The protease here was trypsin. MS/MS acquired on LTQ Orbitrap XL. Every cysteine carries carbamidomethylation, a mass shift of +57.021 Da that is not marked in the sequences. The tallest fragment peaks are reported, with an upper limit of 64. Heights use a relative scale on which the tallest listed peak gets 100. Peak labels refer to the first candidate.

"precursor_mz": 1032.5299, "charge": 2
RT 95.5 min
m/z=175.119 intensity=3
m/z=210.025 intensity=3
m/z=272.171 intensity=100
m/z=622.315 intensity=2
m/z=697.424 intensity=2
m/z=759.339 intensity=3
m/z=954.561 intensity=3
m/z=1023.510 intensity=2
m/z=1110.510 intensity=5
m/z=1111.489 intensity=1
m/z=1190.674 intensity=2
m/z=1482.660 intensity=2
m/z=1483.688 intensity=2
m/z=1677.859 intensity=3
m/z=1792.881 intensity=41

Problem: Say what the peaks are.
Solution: 175.119 -> y1 +R; 272.171 -> y2 +P; 759.339 -> y6; 1482.660 -> y12; 697.424 -> b6; 954.561 -> b8 +EK; 1677.859 -> b14; 1792.881 -> b15 +D

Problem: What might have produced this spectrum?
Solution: {"LKQLVDEKHVDAWDDPR": "95%"}

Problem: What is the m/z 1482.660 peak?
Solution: The identity of the m/z 1482.660 peak is y12: the last 12 residues (DEKHVDAWDDPR), charge 1+.

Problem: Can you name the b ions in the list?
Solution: b6, b8, b14 and b15.